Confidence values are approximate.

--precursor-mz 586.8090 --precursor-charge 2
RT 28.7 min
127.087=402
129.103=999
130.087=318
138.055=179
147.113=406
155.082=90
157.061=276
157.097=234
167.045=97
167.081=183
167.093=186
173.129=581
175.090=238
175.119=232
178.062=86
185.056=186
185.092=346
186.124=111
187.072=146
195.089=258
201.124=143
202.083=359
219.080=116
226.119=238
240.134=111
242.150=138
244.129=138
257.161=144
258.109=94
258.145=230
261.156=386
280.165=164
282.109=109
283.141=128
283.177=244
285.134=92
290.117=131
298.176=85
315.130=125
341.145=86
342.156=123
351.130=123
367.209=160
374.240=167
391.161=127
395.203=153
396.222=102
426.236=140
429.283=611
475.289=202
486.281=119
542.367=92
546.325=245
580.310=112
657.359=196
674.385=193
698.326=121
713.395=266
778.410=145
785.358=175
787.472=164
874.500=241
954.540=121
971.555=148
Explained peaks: 129.103 y1-H2O; 130.087 y1-NH3; 147.113 y1; 173.129 a2; 201.124 b2; 240.134 b3-H2O; 257.161 y2-H2O; 258.145 b3; 367.209 a4; 395.203 b4; 778.410 y6; 785.358 b7
Sequence: SLGHFENLQK
Match confidence: very high
Modifications: none
Elemental formula: C52H81N15O16
Monoisotopic mass: 1171.5986 Da
Bond coverage: 5 of 9
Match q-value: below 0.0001
Order not shown by the fragments: S1-L2, F5-N7, L8-Q9
Probable second peptide in the scan: SNPSIQATLNK (2+, m/z 586.82): 202.083 b2; 261.156 y2; 374.240 y3; 475.289 y4; 546.325 y5; 674.385 y6; 787.472 y7; 874.500 y8; 971.555 y9

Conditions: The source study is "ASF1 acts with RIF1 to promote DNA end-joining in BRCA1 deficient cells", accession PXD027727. The sample analysed here came from Homo sapiens. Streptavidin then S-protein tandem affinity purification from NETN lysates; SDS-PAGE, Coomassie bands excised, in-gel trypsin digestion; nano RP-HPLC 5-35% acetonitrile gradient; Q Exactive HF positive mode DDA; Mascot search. The sample: strain: HEK293T; material: cells; genotype: overexpression of SFB-tagged ASF1A; treatment: bait: SFB-ASF1A; extract: tandem affinity purification. Peptides were produced with trypsin as the protease. Fragmentation was carried out by HCD, with Q Exactive HF as the instrument.